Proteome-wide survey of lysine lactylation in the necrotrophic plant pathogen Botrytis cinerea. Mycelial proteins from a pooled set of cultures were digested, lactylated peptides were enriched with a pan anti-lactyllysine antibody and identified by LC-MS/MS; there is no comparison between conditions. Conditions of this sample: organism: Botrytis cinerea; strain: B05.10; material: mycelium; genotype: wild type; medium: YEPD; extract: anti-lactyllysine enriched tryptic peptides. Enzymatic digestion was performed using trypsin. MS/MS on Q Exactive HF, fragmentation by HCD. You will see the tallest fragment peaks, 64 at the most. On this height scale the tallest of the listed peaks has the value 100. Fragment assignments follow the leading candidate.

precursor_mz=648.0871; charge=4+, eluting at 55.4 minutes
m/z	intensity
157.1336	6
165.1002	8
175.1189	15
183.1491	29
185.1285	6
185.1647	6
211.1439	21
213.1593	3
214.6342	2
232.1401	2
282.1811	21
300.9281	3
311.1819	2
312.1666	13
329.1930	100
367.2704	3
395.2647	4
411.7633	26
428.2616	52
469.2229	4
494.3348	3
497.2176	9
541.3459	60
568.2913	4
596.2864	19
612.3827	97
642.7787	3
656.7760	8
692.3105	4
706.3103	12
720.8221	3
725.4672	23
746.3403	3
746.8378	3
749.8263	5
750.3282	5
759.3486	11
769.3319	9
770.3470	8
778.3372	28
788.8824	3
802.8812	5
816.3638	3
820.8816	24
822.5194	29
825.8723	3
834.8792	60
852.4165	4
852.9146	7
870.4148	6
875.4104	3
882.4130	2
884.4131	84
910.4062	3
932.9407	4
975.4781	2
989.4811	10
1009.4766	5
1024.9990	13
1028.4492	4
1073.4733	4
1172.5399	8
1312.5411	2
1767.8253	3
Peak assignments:
mz,ion
157.1336,LA-CO internal
165.1002,y3^2+
175.1189,y1
183.1491,PL-CO internal
185.1285,LA internal
185.1647,IV-CO internal
211.1439,PL internal
213.1593,IV internal
214.6342,y4^2+
232.1401,y2
282.1811,PLA internal
311.1819,y3-H2O
312.1666,y3-NH3
329.1930,y3
395.2647,PLAL internal
411.7633,y8^2+
428.2616,y4
469.2229,a4
494.3348,PLALV internal
497.2176,b4
541.3459,y5
568.2913,a5
596.2864,b5
612.3827,y6
656.7760,b11^2+
706.3103,b12^2+
725.4672,y7
749.8263,b13^2+
750.3282,b13^2+ isotope
759.3486,b6
769.3319,b14-H2O^2+
778.3372,b14^2+
816.3638,b7
822.5194,y8
825.8723,b15-H2O^2+
834.8792,b15^2+
875.4104,b16-H2O^2+
884.4131,b16^2+
932.9407,b17^2+
989.4811,b18^2+
1024.9990,b19^2+
1028.4492,b9
1312.5411,b11
1767.8253,b16
Candidates, best first: {"LDMHVYGPDM(+15.99)HVSGIVPLALVPGR": "99%"}
PTMs: oxidation on M10
Error: -1.9 ppm
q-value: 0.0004
Order taken from the database: L1-H4, P8-D9, M10-H11